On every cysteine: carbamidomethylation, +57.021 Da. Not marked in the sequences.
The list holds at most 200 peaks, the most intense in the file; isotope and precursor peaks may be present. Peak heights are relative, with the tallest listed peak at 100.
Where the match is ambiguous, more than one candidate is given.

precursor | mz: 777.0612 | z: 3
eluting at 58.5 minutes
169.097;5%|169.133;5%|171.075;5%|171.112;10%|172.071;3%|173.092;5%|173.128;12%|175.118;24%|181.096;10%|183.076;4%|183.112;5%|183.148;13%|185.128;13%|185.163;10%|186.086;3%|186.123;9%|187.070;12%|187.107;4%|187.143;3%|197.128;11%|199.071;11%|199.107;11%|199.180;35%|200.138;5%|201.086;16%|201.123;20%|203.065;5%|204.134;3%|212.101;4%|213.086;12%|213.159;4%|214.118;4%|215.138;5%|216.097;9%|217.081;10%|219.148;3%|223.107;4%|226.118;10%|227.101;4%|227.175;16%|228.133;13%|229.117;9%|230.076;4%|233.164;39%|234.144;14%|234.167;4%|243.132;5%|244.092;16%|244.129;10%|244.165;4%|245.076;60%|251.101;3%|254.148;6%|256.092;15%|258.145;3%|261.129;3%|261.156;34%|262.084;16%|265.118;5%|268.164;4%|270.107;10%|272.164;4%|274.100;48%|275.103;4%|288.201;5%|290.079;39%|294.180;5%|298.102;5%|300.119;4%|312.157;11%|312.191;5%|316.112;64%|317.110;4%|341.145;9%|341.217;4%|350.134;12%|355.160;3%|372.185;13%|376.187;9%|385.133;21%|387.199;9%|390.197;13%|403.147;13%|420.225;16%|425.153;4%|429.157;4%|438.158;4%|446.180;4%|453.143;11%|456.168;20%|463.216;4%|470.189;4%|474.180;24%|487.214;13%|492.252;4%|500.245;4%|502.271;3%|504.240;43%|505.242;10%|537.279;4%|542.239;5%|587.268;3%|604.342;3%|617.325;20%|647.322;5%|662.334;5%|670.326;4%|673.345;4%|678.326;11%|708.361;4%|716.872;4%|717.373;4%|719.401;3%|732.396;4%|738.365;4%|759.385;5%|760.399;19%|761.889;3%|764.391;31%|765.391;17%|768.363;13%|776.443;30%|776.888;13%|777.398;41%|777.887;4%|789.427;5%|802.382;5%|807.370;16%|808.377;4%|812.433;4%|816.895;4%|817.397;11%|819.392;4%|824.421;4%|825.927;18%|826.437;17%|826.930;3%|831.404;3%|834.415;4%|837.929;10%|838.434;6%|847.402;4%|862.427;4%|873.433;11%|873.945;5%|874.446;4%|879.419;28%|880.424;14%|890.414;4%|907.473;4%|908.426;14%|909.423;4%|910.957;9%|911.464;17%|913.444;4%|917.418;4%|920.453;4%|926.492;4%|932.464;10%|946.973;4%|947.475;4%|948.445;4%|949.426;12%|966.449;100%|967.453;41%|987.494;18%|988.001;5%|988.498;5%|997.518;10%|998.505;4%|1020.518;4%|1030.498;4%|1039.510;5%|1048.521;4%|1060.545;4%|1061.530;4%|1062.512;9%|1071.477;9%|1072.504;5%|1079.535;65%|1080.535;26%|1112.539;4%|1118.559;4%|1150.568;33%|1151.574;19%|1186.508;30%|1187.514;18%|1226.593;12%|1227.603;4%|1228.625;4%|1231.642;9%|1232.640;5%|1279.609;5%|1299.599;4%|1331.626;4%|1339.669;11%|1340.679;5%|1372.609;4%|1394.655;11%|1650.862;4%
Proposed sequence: LLCEYPTLLNDAHGQAIWSK
Match confidence: 90%
Modifications: only the fixed ones; Formula: C105H161N27O31S; Precursor error: +1.9 ppm; Share of listed intensity explained: 9%; Bonds covered: 14 of 19; Source protein: Importin N-terminal domain-containing protein (PHATRDRAFT_21667, B7G3I0); Observed mass: 2328.162 Da; Order not shown by the fragments: P6-L8, A16-I17, S19-K20
Assignments:
- a2, 199.180
- y15++, 825.927
- b2, 227.175
- y3, 420.225
- y2, 234.144
- y11, 1226.593
- y12, 1339.669
- y9, 997.518
- b3, 387.199
- b18-H2O++, 1039.510
- y7, 789.427
- y12 13C, 1340.679
- b18++, 1048.521
- y15, 1650.862
- y8, 926.492
- y16++, 907.473
- y11 13C, 1227.603
- b17-NH3++ 13C, 947.475
- y6, 732.396
- b16-NH3++, 890.414
- y12++, 670.326
- b17-NH3++, 946.973
- y10, 1112.539
- y5, 604.342

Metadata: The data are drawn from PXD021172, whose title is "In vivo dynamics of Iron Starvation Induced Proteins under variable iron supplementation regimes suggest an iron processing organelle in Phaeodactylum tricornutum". Sample organism: Phaeodactylum tricornutum. Sample conditions: material: cells. Digest: trypsin. The measurements were made on Q Exactive Plus.